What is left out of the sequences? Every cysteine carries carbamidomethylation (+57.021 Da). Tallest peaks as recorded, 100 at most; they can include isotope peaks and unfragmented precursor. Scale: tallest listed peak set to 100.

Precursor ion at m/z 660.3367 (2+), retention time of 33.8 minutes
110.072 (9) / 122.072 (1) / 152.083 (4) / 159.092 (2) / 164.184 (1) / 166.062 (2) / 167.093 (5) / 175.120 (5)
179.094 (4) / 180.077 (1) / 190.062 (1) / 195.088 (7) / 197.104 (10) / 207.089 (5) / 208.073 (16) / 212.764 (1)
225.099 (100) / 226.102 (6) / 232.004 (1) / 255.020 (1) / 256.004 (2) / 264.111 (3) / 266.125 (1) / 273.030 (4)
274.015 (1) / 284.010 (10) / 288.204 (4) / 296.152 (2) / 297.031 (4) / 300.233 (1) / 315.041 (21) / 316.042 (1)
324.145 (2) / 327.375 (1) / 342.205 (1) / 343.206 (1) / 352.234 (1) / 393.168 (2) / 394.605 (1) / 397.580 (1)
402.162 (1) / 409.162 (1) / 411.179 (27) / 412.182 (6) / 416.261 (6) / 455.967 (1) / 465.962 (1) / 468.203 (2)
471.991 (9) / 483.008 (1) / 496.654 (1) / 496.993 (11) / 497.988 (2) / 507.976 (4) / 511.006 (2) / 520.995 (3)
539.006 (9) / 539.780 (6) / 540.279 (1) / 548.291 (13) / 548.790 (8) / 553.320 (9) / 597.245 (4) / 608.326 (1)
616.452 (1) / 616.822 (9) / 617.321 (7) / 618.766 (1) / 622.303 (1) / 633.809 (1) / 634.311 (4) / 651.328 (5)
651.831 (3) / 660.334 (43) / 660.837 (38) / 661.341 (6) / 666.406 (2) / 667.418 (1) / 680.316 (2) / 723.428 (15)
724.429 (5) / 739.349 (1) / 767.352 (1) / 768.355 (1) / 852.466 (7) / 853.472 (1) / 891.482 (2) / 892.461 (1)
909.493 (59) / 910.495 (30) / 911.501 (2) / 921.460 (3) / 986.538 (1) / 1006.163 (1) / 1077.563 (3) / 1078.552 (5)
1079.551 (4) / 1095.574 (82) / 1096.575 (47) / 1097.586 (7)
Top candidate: SHWGEGLHQLR
Estimated confidence: 0.99
Mass error: +4.4 ppm | Share of listed intensity explained: 79% | Bond coverage: 10 of 10 | Protein match: EMI domain-containing protein 1 (EMID1, Q96A84)
Fragment assignments:
175.12 → y1
288.20 → y2
416.26 → y3
553.32 → y4
666.41 → y5
723.43 → y6
852.47 → y7
909.49 → y8
1095.57 → y9
548.29 → y9²⁺
616.82 → y10²⁺
225.10 → b2
411.18 → b3
468.20 → b4
597.25 → b5
767.35 → b7
891.48 → y8-H2O
892.46 → y8-NH3
1077.56 → y9-H2O
1078.55 → y9-NH3
539.78 → y9-NH3²⁺
207.09 → b2-H2O
393.17 → b3-H2O
197.10 → a2
651.33 → parent-H2O²⁺
660.33 → parent²⁺
266.13 → internal HQ
296.15 → internal HW-CO
324.15 → internal HW
110.07 → immonium H
159.09 → immonium W
226.10 → b2 iso1
412.18 → b3 iso1
540.28 → y9-NH3²⁺ iso1
548.79 → y9²⁺ iso1
617.32 → y10²⁺ iso1
651.83 → parent-H2O²⁺ iso1
660.84 → parent²⁺ iso1
661.34 → parent²⁺ iso2
724.43 → y6 iso1
853.47 → y7 iso1
910.50 → y8 iso1
911.50 → y8 iso2
1079.55 → y9-NH3 iso1
1096.58 → y9 iso1
1097.59 → y9 iso2

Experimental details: Taxonomy: Homo sapiens. The proteins had been digested by trypsin. Fragmented using HCD.